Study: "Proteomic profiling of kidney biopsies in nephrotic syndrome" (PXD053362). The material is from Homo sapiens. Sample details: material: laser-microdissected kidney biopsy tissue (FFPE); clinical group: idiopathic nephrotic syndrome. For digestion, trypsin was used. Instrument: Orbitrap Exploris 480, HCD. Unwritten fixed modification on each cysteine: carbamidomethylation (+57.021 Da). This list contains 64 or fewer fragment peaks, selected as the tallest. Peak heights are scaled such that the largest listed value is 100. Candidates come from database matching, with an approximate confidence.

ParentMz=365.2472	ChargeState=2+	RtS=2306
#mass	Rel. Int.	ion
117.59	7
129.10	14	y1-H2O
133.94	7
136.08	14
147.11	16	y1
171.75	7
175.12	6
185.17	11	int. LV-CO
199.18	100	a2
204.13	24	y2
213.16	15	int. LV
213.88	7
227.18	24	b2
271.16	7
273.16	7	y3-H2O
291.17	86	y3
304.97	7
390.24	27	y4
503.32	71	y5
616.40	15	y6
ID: LILVSGK (95%)
Modified residues: none; Theoretical neutral mass: 728.4796 Da; Precursor mass error: +0.3 ppm; Share of listed intensity explained: 87%; Protein match: Ubiquitin-like protein 3 (UBL3, O95164); Position in protein: 14-20; Observed mass: 728.480 Da; Residues whose order the peaks leave open: none